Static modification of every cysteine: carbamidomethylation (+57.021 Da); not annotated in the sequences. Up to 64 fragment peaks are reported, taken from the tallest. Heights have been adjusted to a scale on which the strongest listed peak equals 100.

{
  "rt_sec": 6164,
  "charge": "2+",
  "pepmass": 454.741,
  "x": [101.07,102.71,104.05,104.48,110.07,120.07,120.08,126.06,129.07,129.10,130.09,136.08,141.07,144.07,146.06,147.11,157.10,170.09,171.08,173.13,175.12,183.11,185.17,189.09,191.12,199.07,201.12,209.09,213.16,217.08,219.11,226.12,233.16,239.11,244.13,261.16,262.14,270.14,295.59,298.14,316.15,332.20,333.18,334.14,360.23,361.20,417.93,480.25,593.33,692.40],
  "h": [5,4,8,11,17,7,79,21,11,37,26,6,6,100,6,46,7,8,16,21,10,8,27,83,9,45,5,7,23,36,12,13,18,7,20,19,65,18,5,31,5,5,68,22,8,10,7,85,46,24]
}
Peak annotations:
147.11 → y1
262.14 → y2
333.18 → y3
480.25 → y4
593.33 → y5
692.40 → y6
217.08 → b2
316.15 → b3
129.10 → y1-H2O
130.09 → y1-NH3
244.13 → y2-H2O
199.07 → b2-H2O
298.14 → b3-H2O
189.09 → a2
173.13 → internal TV-CO
183.11 → internal TV-H2O
185.17 → internal VI-CO
191.12 → internal FA-CO
201.12 → internal TV
213.16 → internal VI
219.11 → internal FA
233.16 → internal IF-CO
261.16 → internal IF
332.20 → internal IFA
334.14 → internal FAD
360.23 → internal VIF
120.08 → immonium F
Match: DTVIFADK
Estimated probability: 0.99
Mods: none; Chemical formula: C41H65N9O14; Calculated monoisotopic mass: 907.4651 Da; Intensity explained: 74%; Cleavages seen: 6 of 7; Measured neutral mass: 907.467 Da; Residues the ladder does not order: D1-T2

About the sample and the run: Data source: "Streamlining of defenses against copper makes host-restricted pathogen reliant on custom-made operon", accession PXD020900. The sample originates from Bordetella bronchiseptica. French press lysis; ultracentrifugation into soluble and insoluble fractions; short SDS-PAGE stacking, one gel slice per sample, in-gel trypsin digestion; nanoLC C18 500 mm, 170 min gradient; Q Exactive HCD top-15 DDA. The sample: material: cells; medium: Stainer-Scholte medium. Digestion enzyme: trypsin. The mass spectrometer used for acquisition was Q Exactive.